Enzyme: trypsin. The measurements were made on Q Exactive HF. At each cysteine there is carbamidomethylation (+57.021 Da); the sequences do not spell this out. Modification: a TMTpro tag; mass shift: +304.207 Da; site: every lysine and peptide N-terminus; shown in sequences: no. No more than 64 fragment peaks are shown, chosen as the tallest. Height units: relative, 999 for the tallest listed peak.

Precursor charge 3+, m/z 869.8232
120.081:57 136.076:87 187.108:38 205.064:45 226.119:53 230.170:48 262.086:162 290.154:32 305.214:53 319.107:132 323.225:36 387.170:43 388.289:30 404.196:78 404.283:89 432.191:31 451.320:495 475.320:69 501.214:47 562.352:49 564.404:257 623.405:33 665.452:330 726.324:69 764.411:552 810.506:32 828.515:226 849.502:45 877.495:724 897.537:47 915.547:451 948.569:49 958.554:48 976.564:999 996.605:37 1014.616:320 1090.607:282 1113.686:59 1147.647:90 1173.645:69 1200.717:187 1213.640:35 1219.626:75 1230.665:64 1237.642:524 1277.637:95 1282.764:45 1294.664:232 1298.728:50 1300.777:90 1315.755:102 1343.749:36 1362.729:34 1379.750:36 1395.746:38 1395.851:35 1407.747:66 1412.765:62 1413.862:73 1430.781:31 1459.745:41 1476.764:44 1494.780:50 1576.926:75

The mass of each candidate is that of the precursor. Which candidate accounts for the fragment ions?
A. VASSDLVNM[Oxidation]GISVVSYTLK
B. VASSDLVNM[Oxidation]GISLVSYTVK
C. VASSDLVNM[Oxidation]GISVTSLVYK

It's A: VASSDLVNM[Oxidation]GISVVSYTLK.

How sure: 99%
Peak labels:
mz,ion
136.076,immonium Y
187.108,int. SV
205.064,int. M[Oxidation]G
262.086,int. NM[Oxidation]
305.214,tag ion
319.107,int. NM[Oxidation]G
404.283,b1
432.191,int. NM[Oxidation]GI
451.320,y1
475.320,b2
562.352,b3
564.404,y2
665.452,y3
764.411,b5
810.506,y4-H2O
828.515,y4
849.502,a6
877.495,b6
897.537,y5-H2O
915.547,y5
948.569,a7
958.554,b7-H2O
976.564,b7
996.605,y6-H2O
1014.616,y6
1090.607,b8
1113.686,y7
1173.645,b9-CH4SO
1200.717,y8
1219.626,b9-H2O
1230.665,b10-CH4SO
1237.642,b9
1277.637,b10-NH3
1294.664,b10
1343.749,b11-CH4SO
1379.750,a11
1407.747,b11
1430.781,b12-CH4SO
1476.764,b12-H2O
1494.780,b12